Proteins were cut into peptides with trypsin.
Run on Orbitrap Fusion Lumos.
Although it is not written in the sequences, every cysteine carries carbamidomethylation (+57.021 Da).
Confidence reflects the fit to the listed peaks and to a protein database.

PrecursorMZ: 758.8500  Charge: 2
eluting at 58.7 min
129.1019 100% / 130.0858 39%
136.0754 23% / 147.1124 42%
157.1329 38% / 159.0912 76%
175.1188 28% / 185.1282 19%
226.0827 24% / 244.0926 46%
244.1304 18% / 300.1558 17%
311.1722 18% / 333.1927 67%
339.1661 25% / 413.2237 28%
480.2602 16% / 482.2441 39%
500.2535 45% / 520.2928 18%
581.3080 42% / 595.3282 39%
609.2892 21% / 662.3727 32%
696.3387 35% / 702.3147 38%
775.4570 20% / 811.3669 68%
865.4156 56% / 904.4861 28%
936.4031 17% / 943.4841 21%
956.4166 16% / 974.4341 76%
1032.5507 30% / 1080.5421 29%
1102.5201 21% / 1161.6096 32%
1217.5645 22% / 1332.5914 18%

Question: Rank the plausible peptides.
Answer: IADDKYN[+0.9840]DTFWK
Est. probability: 0.99
Also possible: none

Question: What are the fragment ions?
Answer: 147.1124 = y1, 333.1927 = y2, 480.2602 = y3, 581.3080 = y4, 696.3387 = y5, 811.3669 = y6, 974.4341 = y7, 1102.5201 = y8, 1217.5645 = y9, 609.2892 = y9++, 1332.5914 = y10, 702.3147 = y11++, 185.1282 = b2, 300.1558 = b3, 936.4031 = b8, 129.1019 = y1-H2O, 130.0858 = y1-NH3, 956.4166 = y7-H2O, 157.1329 = a2, 244.1304 = int. DK, 136.0754 = immonium Y, 159.0912 = immonium W